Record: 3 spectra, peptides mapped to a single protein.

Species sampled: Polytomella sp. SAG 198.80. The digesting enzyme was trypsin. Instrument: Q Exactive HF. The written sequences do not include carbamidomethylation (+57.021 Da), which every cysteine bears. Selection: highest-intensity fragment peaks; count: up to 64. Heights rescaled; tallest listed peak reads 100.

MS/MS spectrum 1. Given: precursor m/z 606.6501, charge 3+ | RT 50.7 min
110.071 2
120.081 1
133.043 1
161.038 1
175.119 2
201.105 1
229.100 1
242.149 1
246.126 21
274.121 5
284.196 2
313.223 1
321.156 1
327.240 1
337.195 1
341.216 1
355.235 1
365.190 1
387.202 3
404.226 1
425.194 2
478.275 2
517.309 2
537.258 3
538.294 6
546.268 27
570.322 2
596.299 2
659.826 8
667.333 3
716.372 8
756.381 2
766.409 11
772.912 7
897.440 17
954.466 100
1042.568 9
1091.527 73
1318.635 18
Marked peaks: 175.119 is y1; 538.294 is y4; 667.333 is y5; 766.409 is y6; 897.440 is y7; 954.466 is y8; 1091.527 is y9; 546.268 is y9^2; 1318.635 is y12; 659.826 is y12^2; 716.372 is y13^2; 772.912 is y14^2; 274.121 is b2; 387.202 is b3; 321.156 is y2-NH3; 537.258 is y9-H2O^2; 133.043 is a1; 246.126 is a2; 242.149 is internal LGA; 284.196 is internal LLG; 341.216 is internal LGAV; 355.235 is internal LLGA; 365.190 is internal GAVH; 425.194 is internal VHGM; 110.071 is imm(H)
Sequence: CILLGAVHGMVESLYR
ID confidence: firm

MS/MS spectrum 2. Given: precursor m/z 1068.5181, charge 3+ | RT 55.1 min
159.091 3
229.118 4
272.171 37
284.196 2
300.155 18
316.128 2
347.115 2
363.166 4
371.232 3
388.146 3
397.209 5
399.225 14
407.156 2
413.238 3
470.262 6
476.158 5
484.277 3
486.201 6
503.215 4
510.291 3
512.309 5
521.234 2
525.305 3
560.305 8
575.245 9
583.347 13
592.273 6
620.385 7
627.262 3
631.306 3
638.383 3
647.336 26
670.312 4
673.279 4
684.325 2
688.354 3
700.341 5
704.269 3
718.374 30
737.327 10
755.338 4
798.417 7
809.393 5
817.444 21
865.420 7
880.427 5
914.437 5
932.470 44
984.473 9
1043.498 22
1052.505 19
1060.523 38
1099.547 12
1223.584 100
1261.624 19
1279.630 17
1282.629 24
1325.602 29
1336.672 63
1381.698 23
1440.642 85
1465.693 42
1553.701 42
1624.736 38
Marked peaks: 560.305 is y5; 647.336 is y6; 718.374 is y7; 817.444 is y8; 932.470 is y9; 1060.523 is y10; 1223.584 is y11; 1336.672 is y12; 1465.693 is y13; 363.166 is b3; 521.234 is b5; 592.273 is b6; 755.338 is b7; 1279.630 is b12; 371.232 is y3-H2O; 1043.498 is y10-NH3; 503.215 is b5-H2O; 575.245 is b6-NH3; 737.327 is b7-H2O; 865.420 is b8-H2O; 1261.624 is b12-H2O; 631.306 is b12-H2O^2; 688.354 is b13-NH3^2; 229.118 is internal LD; 300.155 is internal ALD; 316.128 is internal WE; 347.115 is internal CW; 388.146 is internal SGNE; 397.209 is internal PALD; 407.156 is internal YQD; 413.238 is internal ALDI; 476.158 is internal CWE; 510.291 is internal PALDI; 159.091 is imm(W)
Sequence: QAYSAAYKPALDICWEIYQDVASGNEIK
ID confidence: firm

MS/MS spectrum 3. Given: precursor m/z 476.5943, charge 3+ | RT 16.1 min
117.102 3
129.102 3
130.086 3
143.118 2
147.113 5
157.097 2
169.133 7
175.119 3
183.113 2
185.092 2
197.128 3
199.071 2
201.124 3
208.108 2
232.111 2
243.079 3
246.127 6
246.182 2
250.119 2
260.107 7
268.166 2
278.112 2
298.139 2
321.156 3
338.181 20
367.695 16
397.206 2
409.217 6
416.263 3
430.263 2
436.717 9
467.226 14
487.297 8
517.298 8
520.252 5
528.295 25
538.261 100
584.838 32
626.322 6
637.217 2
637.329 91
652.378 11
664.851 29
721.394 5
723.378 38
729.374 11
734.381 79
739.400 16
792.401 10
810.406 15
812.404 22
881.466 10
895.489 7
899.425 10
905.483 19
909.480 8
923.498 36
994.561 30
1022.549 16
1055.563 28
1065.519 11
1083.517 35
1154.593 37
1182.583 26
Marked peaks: 147.113 is y1; 246.182 is y2; 430.263 is y4; 517.298 is y5; 729.374 is y7; 1055.563 is y10; 528.295 is y10^2; 584.838 is y11^2; 664.851 is y12^2; 260.107 is b2; 1182.583 is b11; 129.102 is y1-H2O; 130.086 is y1-NH3; 232.111 is a2; 1154.593 is a11
Sequence: VCIGLRPDSPSVK
ID confidence: firm

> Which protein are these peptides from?
Acetohydroxy-acid reductoisomerase (PPAR00522_LOCUS1196, A0A7S0UNF4, Polytomella parva).

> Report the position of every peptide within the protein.
VCIGLRPDSPSVK (120-132), CILLGAVHGMVESLYR (284-299), QAYSAAYKPALDICWEIYQDVASGNEIK (349-376).

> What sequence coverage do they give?
Out of 560 residues, 57; that is 10%.